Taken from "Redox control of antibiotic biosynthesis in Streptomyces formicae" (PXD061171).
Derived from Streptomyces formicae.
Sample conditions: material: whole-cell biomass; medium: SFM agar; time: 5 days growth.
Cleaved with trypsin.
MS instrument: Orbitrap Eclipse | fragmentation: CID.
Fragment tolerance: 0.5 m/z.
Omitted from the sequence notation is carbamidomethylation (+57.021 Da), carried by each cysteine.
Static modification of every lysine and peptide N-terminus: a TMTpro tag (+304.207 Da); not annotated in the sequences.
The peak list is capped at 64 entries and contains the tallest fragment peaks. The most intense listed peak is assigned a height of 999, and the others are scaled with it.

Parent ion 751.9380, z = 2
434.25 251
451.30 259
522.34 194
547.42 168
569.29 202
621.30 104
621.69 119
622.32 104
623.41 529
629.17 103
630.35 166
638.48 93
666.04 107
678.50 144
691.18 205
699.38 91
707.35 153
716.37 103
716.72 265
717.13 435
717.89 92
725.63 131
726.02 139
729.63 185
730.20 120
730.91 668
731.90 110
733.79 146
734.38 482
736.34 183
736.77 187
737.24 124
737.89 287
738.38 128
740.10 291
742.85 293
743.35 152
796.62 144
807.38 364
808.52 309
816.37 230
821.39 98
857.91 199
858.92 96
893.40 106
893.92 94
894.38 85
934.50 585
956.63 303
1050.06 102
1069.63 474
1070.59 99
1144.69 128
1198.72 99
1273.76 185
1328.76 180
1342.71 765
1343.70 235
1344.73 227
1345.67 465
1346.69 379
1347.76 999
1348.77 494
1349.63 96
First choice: ELCGGLPLALR
Assignment confidence: 0.50
Could also be: ELCGGLPLAIR - 0.50
Mass alone cannot separate the I and L versions.
Fragment annotation, taking the likeliest candidate: 934.50 b6, 1069.63 y10, 956.63 y9, 742.85 parent-H2O^2, 434.25 b1, 569.29 y5, 736.34 a4, 1328.76 b10, 547.42 b2, 707.35 b3, 796.62 y8, 1144.69 b8, 1070.59 y10+i, 821.39 b5